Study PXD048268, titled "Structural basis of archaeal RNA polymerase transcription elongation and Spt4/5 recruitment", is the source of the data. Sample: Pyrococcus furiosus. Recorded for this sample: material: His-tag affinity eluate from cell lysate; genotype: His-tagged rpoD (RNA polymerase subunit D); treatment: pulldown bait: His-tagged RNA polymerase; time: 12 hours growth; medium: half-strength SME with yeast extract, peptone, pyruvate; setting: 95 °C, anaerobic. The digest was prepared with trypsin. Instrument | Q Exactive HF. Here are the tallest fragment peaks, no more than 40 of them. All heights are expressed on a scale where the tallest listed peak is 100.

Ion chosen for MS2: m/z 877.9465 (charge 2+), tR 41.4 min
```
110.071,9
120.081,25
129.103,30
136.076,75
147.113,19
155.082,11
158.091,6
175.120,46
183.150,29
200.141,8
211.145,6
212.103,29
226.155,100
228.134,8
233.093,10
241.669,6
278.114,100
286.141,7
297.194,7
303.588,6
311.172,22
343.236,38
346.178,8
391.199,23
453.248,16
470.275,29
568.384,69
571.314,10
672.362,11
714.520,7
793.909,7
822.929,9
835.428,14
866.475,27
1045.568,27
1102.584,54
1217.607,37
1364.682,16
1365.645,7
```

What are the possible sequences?
YNLFDGPIYTTPPTR
Confidence in the match: 99%
Alternative assignments: none in contention

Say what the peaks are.
immonium F at 120.081 | immonium Y at 136.076 | int GP at 155.082 | y1-NH3 at 158.091 | y1 at 175.120 | int PI-CO at 183.150 | int NL-CO at 200.141 | int PI at 211.145 | int NL at 228.134 | b2 at 278.114 | b3 at 391.199 | y4-NH3 at 453.248 | y4 at 470.275 | y5 at 571.314 | y6 at 672.362 | y7 at 835.428 | y9 at 1045.568 | y10 at 1102.584 | y11 at 1217.607 | y12 at 1364.682 | b12-NH3 at 1365.645

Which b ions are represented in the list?
b2 and b3.